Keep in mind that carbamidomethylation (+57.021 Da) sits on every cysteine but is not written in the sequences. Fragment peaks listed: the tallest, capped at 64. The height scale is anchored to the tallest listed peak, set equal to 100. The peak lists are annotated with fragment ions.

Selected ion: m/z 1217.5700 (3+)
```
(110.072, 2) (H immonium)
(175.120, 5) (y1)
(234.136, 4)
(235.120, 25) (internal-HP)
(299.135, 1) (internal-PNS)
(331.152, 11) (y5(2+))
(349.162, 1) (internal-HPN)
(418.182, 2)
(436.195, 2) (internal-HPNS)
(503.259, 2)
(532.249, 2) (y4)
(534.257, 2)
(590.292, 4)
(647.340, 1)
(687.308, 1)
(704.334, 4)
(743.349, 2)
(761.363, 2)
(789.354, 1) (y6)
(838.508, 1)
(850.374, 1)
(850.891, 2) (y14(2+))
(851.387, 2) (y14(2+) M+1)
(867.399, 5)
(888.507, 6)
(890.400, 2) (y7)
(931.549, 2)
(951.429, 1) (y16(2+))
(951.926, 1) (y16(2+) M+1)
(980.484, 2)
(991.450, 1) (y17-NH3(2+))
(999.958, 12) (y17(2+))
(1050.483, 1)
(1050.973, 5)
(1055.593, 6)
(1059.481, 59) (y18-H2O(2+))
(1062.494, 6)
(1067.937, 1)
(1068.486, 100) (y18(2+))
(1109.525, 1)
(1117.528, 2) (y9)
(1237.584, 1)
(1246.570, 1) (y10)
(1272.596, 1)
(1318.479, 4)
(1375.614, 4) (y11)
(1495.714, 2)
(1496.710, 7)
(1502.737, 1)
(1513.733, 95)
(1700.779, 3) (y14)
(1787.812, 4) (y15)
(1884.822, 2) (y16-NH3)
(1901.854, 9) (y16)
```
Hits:
  ALGLLAAGFCPAVLCHPNSPLDEENLTQENQDR at M+1 (90%)
Chemical formula: C155H245N45O53S2
Calculated monoisotopic mass: 3648.7301 Da
Source protein: Alpha-1-antichymotrypsin (SERPINA3, P01011)
Residues: 9-41
Observed mass: 3649.688 Da (M+1 peak)
Order taken from the database: A1-C15, P20-D22, N25-L26, N30-D32

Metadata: The origin of the sample is Homo sapiens. Sample details: material: blood plasma; clinical group: obesity; extract: undepleted plasma digest. Note that fragmentation was by HCD.